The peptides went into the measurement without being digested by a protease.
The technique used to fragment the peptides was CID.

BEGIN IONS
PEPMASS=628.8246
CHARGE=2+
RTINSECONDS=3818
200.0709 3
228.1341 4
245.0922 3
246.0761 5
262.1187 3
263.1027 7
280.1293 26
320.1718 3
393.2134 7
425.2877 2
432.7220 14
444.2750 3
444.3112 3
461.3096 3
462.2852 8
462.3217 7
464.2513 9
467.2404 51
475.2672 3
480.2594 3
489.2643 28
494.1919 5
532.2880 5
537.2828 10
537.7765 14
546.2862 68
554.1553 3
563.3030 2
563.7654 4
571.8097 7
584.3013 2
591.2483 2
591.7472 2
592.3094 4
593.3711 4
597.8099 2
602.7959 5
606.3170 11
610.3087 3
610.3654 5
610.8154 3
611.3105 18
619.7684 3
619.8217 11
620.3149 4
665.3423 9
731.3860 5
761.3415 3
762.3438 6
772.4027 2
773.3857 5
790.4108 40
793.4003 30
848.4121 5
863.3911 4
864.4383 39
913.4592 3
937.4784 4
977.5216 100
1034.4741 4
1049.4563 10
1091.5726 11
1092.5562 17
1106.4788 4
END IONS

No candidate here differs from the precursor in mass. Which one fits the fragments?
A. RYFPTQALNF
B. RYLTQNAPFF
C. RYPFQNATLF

Option A. A count of matched b and y ions gives 16 for A, 4 for B and 4 for C.

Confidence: confident
Peaks accounted for: 228.13 internal-LN, 262.12 y2-H2O, 263.10 y2-NH3, 280.13 y2, 320.17 b2, 393.21 y3, 432.72 b7++, 464.25 y4, 467.24 b3, 480.26 b8-H2O++, 489.26 b8++, 537.28 b9-H2O++, 537.78 b9-NH3++, 546.29 b9++, 592.31 y5, 619.82 precursor-H2O++, 620.31 precursor-NH3++, 665.34 b5, 772.40 y7-H2O, 773.39 y7-NH3, 790.41 y7, 793.40 b6, 864.44 b7, 937.48 y8, 977.52 b8, 1091.57 b9